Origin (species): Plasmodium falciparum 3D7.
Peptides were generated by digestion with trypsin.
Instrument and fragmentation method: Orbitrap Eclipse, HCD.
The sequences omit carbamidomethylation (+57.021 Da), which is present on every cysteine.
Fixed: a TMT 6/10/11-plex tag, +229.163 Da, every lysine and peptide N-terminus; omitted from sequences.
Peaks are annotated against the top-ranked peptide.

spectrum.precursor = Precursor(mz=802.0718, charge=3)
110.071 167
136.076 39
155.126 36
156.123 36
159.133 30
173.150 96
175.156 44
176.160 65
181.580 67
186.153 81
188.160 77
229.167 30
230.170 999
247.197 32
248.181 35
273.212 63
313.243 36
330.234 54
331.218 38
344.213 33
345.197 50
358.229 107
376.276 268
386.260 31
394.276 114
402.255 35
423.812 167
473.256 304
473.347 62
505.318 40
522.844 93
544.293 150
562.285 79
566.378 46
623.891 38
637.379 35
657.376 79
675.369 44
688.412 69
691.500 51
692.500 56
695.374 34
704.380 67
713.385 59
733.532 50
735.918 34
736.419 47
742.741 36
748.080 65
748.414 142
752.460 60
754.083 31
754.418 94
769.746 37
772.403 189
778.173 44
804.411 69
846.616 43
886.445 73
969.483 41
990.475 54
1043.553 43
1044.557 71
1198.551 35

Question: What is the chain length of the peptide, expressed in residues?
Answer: 14 residues.

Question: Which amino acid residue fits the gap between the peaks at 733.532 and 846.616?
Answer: Spacing 113.084 -> leucine or isoleucine (L/I), residue mass 113.084.

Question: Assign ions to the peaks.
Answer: whole tag 230.170; b2 473.256; y1 376.276; b5 772.403; y3²⁺ 423.812; b3 544.293; b1 358.229; b4 657.376; b6 886.445; a1 330.234; y2 733.532; y3 846.616; b7-H3PO4 969.483; b9-H3PO4 1198.551

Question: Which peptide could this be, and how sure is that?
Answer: QDALDNT[+79.9663]NDM[+15.9949]DLKK, firm

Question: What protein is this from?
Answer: Acidic leucine-rich nuclear phosphoprotein 32-related protein (PF14_0257, Q8ILI6), residues 264 to 277.

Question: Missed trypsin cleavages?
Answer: 1, on the C-terminal side of K13.